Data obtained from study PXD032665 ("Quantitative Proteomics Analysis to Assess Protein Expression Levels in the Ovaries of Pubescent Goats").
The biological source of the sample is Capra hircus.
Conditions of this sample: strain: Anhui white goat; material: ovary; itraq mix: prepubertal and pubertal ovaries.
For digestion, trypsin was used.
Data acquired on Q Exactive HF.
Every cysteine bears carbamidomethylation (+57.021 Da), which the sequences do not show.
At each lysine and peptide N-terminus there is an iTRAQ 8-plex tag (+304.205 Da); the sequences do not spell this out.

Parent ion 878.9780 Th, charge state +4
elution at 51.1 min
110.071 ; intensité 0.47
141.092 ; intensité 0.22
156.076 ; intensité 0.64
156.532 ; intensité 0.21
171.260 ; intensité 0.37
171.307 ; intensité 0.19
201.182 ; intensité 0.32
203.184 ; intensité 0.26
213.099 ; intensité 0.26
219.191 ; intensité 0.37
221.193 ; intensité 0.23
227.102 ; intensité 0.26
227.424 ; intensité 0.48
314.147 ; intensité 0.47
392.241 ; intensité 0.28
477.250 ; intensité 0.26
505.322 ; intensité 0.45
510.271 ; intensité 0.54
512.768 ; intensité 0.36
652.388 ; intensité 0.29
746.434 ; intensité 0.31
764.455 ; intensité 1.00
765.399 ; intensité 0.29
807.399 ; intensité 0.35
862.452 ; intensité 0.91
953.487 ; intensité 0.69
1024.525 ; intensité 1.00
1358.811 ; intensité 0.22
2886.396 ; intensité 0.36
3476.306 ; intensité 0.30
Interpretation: SIFGEDALANVSIEKPIQQGPEAPVTGH
Est. probability: 90%
Alternatives: none found
Modifications: only the fixed ones
Calculated mass: 3511.8772 Da
Cleavages seen: 10 of 27
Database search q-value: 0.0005
Organism: Capra hircus
Peptide ends: one end was not made by the enzyme
Order not fixed by the main ion series: G4-D6, L8-G20, P21-A23, P24-V25
Matched peaks: imm. H = 110.071; y1 = 156.076; y2 = 213.099; internal PE = 227.102; y3 = 314.147; b1 = 392.241; b2 = 505.322; y5 = 510.271; b3 = 652.388; y8 = 807.399; b6 = 953.487; b7 = 1024.525